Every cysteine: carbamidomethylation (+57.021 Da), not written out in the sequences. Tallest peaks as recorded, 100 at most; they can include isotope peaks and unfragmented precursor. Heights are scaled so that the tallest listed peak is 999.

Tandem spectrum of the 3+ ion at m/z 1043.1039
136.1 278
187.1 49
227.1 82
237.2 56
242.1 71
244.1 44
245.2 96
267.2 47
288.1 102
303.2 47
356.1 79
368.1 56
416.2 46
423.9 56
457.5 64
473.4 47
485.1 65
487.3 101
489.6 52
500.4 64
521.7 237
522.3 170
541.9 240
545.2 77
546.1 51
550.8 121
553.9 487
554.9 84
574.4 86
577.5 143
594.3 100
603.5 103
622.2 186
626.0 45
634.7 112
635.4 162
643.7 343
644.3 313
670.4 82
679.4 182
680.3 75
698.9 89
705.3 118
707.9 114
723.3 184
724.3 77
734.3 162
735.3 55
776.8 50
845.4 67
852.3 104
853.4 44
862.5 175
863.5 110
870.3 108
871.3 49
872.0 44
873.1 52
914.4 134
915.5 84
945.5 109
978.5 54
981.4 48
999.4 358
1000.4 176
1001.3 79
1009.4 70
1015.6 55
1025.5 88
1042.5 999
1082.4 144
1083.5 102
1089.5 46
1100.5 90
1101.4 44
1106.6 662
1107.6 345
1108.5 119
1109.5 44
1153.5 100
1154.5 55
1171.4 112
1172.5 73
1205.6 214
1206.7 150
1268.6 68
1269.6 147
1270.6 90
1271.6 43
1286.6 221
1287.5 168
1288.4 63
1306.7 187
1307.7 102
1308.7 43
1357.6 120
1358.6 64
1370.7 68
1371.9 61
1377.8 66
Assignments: y2 = 303.2; y4 = 487.3; y4++ = 244.1; y5 = 574.4; y6 = 734.3; y7 = 862.5; y8 = 1009.4; y9 = 1106.6; y9++ = 553.9; y10 = 1269.6; y11 = 1370.7; y24++ = 1377.8; b2 = 245.2; y9-NH3 = 1089.5; b2-H2O = 227.1; b3-H2O = 356.1; b6-H3PO4 = 723.3; b8-H3PO4 = 999.4; b8-H3PO4++ = 500.4; b9-H3PO4 = 1100.5; b9-H3PO4++ = 550.8; b10-H3PO4 = 1171.4; b11-H3PO4 = 1286.6; b12-H3PO4 = 1357.6; b12-H3PO4++ = 679.4; b13-H3PO4++ = 707.9; b22-H2O++ = 1268.6; b10++ or y10++ = 635.4; b11-H3PO4++ or y18+++ = 643.7; b7-H3PO4 or b16-H2O++ = 870.3; imm(Y) = 136.1; b6-H3PO4 isotope = 724.3; y6 isotope = 735.3; y7 isotope = 863.5; b8-H3PO4 isotope = 1000.4; b9-H3PO4 isotope = 1101.4; y9 isotope = 1107.6; b10-H3PO4 isotope = 1172.5; y10 isotope = 1270.6; b11-H3PO4 isotope = 1287.5; b12-H3PO4 isotope = 1358.6
Leading candidate: [+42.0106]-SDEEHT[+79.9663]FETADAGSSATYPM[+15.9949]QCSALRK
Estimated confidence: uncertain
Other contenders: [+42.0106]-SDEEHTFET[+79.9663]ADAGSSATYPM[+15.9949]QCSALRK (outside chance); [+42.0106]-SDEEHTFETADAGSS[+79.9663]ATYPM[+15.9949]QCSALRK (outside chance); [+42.0106]-SDEEHTFETADAGS[+79.9663]SATYPM[+15.9949]QCSALRK (outside chance)
The fragments leave the site open.
Measured neutral mass: 3126.290 Da

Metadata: The sample comes from Saccharomyces cerevisiae. For digestion, trypsin was used. Run on Orbitrap Fusion Lumos. Fragments were measured at unit resolution, so match them within 0.5 m/z.